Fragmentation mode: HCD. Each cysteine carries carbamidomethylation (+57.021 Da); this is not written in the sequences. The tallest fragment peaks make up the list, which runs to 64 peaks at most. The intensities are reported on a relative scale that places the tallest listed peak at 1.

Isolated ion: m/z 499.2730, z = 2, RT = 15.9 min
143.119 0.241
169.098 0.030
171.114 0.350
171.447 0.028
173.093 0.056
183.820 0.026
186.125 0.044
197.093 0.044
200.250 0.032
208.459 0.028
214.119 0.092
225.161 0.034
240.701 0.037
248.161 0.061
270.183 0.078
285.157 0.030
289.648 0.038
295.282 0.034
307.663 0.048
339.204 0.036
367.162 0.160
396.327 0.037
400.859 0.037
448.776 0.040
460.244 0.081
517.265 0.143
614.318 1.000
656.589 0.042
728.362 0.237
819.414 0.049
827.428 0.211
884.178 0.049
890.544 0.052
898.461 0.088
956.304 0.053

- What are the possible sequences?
  VAVNPGPDTK, probability 99%

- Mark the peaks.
  y2 248.16
y4 460.24
y5 517.27
y6 614.32
y6++ 307.66
y7 728.36
y8 827.43
y9 898.46
b2 171.11
b3 270.18
a2 143.12
int(VN-CO) 186.13
int(VN) 214.12
int(AVN) 285.16
int(PGPD) 367.16

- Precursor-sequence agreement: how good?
  We calculate m/z 499.2693, so the error is +7.4 ppm.

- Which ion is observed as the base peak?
  Peak at m/z 614.318, assigned y6: the last 6 residues (PGPDTK), charge 1+.

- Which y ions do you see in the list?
  y2, y4, y5, y6, y7, y8 and y9.

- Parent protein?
  Beta-crystallin B1 (CRYBB1, P53674), residues 13 to 22.